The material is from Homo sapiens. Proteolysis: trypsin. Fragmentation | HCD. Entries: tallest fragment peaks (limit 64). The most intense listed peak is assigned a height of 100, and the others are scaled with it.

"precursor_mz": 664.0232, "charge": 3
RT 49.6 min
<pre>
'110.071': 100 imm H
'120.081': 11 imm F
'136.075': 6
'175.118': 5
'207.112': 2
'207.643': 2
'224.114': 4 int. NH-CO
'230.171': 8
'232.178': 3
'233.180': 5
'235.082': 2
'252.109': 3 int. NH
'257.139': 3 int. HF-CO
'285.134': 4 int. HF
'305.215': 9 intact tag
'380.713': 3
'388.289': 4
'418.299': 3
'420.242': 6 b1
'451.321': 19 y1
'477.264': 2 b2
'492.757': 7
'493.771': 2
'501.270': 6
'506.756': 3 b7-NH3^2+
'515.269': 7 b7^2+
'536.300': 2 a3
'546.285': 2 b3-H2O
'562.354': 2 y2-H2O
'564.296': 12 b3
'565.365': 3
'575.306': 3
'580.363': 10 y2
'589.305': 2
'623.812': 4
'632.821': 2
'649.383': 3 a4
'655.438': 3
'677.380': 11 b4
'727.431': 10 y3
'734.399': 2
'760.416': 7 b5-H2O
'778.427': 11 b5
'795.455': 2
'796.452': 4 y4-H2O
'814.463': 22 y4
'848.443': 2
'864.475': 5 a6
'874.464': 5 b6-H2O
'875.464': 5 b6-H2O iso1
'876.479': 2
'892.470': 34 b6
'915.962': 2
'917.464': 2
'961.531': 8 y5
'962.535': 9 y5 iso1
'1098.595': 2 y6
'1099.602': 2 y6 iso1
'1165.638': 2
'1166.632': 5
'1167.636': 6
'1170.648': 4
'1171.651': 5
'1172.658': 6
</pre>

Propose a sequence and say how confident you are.
(+304.21)-N(+0.98)GSLTNHFSFEK(+304.21), 0.99

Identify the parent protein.
Trifunctional purine biosynthetic protein adenosine-3 (GART, P22102), residues 794 to 805.

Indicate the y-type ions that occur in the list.
y1, y2, y3, y4, y5 and y6.

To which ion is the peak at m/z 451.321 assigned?
m/z 451.321: y1, the last residue (K), charge 1+.

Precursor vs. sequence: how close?
Theoretical m/z = 664.0224, thus error = +1.2 ppm.